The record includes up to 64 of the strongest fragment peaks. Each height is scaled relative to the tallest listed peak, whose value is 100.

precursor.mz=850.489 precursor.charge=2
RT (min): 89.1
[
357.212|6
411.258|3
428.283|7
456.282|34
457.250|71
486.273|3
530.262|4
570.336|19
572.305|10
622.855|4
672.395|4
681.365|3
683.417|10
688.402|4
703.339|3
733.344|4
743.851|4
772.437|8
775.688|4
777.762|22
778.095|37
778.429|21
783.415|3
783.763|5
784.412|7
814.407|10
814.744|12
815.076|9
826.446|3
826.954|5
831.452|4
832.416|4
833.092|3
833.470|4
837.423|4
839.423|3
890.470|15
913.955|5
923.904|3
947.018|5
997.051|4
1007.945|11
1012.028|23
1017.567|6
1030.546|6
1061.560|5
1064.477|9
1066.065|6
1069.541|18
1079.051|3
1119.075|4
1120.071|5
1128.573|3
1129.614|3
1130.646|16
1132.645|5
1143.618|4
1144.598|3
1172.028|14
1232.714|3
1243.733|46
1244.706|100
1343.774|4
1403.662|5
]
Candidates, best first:
- SGVLVPYSTILIPGAGR (leaning)
Measured neutral mass: 1698.963 Da
Interpreted peaks:
[
357.212|6 [b4+]
411.258|3 [unassigned]
428.283|7 [unassigned]
456.282|34 [b5+]
457.250|71 [y5+]
486.273|3 [unassigned]
530.262|4 [unassigned]
570.336|19 [y6+]
572.305|10 [unassigned]
622.855|4 [y12++]
672.395|4 [y13++]
681.365|3 [unassigned]
683.417|10 [y7+]
688.402|4 [unassigned]
703.339|3 [unassigned]
733.344|4 [unassigned]
743.851|4 [unassigned]
772.437|8 [unassigned]
775.688|4 [unassigned]
777.762|22 [unassigned]
778.095|37 [unassigned]
778.429|21 [unassigned]
783.415|3 [unassigned]
783.763|5 [unassigned]
784.412|7 [unassigned]
814.407|10 [unassigned]
814.744|12 [unassigned]
815.076|9 [unassigned]
826.446|3 [unassigned]
826.954|5 [unassigned]
831.452|4 [unassigned]
832.416|4 [unassigned]
833.092|3 [unassigned]
833.470|4 [unassigned]
837.423|4 [unassigned]
839.423|3 [unassigned]
890.470|15 [unassigned]
913.955|5 [unassigned]
923.904|3 [unassigned]
947.018|5 [unassigned]
997.051|4 [unassigned]
1007.945|11 [unassigned]
1012.028|23 [unassigned]
1017.567|6 [b10+]
1030.546|6 [unassigned]
1061.560|5 [unassigned]
1064.477|9 [unassigned]
1066.065|6 [unassigned]
1069.541|18 [unassigned]
1079.051|3 [unassigned]
1119.075|4 [unassigned]
1120.071|5 [unassigned]
1128.573|3 [unassigned]
1129.614|3 [y11-H2O+]
1130.646|16 [b11+]
1132.645|5 [unassigned]
1143.618|4 [unassigned]
1144.598|3 [unassigned]
1172.028|14 [unassigned]
1232.714|3 [unassigned]
1243.733|46 [b12+]
1244.706|100 [y12+]
1343.774|4 [y13+]
1403.662|5 [unassigned]
]

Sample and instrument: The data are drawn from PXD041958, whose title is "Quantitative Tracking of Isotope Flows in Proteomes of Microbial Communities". Sample details: organism: acid mine drainage microbial community; material: biofilm; time: time point 0; setting: laboratory bioreactor, 40 °C, aerobic. The proteins were cleaved with trypsin. Instrument = LTQ Orbitrap Velos; fragmentation = CID.